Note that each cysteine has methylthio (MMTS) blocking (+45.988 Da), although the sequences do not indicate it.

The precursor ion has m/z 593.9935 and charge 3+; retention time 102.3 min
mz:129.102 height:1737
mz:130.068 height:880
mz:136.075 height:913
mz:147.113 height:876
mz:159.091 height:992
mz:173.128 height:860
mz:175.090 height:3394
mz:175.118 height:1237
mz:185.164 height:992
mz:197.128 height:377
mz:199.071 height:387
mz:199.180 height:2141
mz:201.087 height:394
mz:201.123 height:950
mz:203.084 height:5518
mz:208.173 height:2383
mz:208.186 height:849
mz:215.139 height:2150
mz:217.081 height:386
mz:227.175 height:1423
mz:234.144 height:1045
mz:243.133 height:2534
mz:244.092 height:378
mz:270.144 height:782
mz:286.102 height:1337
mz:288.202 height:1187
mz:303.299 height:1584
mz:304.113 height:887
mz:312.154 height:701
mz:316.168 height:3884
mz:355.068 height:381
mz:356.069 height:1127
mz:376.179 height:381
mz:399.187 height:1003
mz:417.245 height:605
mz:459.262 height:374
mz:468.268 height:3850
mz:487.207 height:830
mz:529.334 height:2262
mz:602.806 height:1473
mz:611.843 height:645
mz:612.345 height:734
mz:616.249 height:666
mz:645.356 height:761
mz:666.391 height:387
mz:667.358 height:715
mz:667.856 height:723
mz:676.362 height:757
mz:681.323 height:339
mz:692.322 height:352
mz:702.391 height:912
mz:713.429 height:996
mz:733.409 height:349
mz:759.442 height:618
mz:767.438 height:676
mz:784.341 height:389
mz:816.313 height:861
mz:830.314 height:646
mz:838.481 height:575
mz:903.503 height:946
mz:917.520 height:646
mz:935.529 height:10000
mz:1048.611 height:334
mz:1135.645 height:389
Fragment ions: 147.113 is y1 +K; 234.144 is y2 +S; 529.334 is y5 +PVV; 666.391 is y6 +H; 767.438 is y7 +T; 838.481 is y8 +A; 935.529 is y9 +P; 468.268 is y9++; 1048.611 is y10 +L; 1135.645 is y11 +S; 611.843 is y12++ +S; 676.362 is y13++ +E; 203.084 is b2 +MA; 316.168 is b3 +L; 129.102 is y1-H2O; 917.520 is y9-H2O; 459.262 is y9-H2O++; 667.358 is y13-H2O++; 667.856 is y13-NH3++; 175.090 is a2; 173.128 is SL-CO internal; 197.128 is PV internal; 199.071 is ES-H2O internal; 199.180 is LL-CO internal; 201.123 is SL internal; 215.139 is LE-CO internal; 217.081 is ES internal; 227.175 is LL internal; 243.133 is LE internal; 270.144 is PAT internal; 286.102 is ESS-H2O internal; 304.113 is ESS internal; 612.345 is y12++ isotope
Rank 1: MALLESSLPATHPVVSK (almost certain)
Molecular formula: C79H134N20O24S
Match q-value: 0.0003
Precursor neutral mass: 1778.959 Da
Specificity: one end was not made by the enzyme
Residues whose order the peaks leave open: M1-A2, P13-V15

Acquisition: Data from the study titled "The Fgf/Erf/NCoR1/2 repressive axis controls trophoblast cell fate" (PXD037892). Biological source: Mus musculus. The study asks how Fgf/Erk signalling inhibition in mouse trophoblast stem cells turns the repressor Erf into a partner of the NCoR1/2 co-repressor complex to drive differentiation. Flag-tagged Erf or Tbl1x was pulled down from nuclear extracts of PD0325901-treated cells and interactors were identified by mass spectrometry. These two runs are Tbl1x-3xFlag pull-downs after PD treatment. Recorded for this sample: strain: TSGFP trophoblast stem cell line; material: trophoblast stem cells; genotype: Tbl1x-3xFlag overexpression; treatment: PD0325901; dose: 3 µM; extract: anti-FLAG co-immunoprecipitation of nuclear extract, on-bead digest; method: Q Exactive HF. The proteins were cleaved with trypsin. Frag. method: HCD.